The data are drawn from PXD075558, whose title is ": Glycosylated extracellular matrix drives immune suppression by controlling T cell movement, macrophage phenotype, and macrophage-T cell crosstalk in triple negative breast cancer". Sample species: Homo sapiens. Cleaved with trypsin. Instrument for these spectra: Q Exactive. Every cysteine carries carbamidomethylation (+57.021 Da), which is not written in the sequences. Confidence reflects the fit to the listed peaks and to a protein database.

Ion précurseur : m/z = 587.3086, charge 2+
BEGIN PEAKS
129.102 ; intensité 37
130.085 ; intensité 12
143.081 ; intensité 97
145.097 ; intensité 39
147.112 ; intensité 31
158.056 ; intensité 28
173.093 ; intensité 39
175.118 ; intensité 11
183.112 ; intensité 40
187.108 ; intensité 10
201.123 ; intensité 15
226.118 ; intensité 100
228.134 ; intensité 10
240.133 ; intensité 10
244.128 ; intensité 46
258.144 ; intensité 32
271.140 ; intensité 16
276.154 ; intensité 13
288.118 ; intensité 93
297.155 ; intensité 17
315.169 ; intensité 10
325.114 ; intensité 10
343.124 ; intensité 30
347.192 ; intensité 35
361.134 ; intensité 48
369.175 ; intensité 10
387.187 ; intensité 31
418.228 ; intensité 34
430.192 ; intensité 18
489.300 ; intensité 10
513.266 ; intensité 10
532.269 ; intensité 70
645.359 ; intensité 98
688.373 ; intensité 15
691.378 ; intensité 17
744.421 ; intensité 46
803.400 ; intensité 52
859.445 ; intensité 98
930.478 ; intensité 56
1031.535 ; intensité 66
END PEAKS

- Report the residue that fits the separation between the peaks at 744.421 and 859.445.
  Between the peaks lies a gap of 115.024, matching aspartate (D), for which the residue mass is 115.027.

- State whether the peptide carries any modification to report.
  Yes: carbamylation on the N-terminus.

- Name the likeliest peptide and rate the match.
  [Carbamyl]-VTADVINAAEK
Match probability: 0.90

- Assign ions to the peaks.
  y1-H2O: 129.10
y1-NH3: 130.09
b1: 143.08
int(TA-CO): 145.10
y1: 147.11
int(TA): 173.09
b2-H2O: 226.12
int(IN): 228.13
b2: 244.13
y2-H2O: 258.14
y2: 276.15
int(TAD): 288.12
b3-H2O: 297.16
b3: 315.17
y3: 347.19
int(TADV): 387.19
y4: 418.23
b4: 430.19
y5: 532.27
y6: 645.36
y7: 744.42
y8: 859.45
y9: 930.48
y10: 1031.54